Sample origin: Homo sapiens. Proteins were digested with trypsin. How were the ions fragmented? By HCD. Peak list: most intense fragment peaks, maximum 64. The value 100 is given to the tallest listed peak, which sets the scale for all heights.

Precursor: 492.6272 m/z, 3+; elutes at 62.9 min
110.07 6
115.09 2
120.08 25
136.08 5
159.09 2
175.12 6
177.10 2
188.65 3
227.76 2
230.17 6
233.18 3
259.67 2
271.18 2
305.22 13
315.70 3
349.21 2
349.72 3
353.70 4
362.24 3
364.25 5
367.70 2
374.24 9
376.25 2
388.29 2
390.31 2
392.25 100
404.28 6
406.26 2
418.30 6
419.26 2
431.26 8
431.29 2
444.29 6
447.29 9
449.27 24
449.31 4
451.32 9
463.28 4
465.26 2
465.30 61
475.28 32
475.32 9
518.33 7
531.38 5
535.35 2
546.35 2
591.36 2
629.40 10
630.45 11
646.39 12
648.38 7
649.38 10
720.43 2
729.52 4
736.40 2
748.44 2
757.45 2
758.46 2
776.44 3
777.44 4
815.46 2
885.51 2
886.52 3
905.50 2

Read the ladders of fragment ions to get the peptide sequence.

Precursor m/z 492.6272, charge 3+, neutral mass 1474.860 Da.

y ions, from the C-terminus, starting at water plus a proton (19.018):
y1 175.12: +156.10 = R
y? 444.29: +269.17 = a gap, perhaps L/I + R
y? 591.36: +147.07 = F
y? 648.38: +57.02 = G
y? 776.44: +128.06 = a gap, perhaps Q, or A + G
Last y ion to MH+: 699.43 = a gap (residues unknown)

b series read N-terminus first; origin at a proton (1.007):
b1 418.30: +417.29 = L/I with the terminal +304.21
b2 475.32: +57.02 = G
b4 629.40: +154.08 = a gap, perhaps G + P
b? 757.45: +128.05 = a gap, perhaps Q, or A + G
b? 885.51: +128.06 = a gap, perhaps Q, or A + G

Joining the ladders at b 629.40 and y 776.44: 71.03 = A
Joining the ladders at b 757.45 and y 776.44: 57.02 = G
Joining the ladders at b 757.45 and y 648.38: 71.04 = A

The steps fix [+304.2071]-LG<gap 154.08>AGAGF<gap 269.17>R, where a mass stands for residues that they leave open. L is written for L/I.

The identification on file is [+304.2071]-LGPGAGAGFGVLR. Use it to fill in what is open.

Gap 154.08 -> PG (154.074)
Gap 269.17 -> GVL (269.174)
Whole peptide: calculated 1474.858 Da, measured 1474.860.

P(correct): 0.99
Labelled peaks:
- F immonium, 120.08
- y1, 175.12
- y2-NH3, 271.18
- tag ion, 305.22
- a1, 390.31
- b1, 418.30
- y4, 444.29
- b2, 475.32
- y5, 591.36
- b4, 629.40
- y6, 648.38
- b6, 757.45
- y8, 776.44
- b8, 885.51
- b8 iso1, 886.52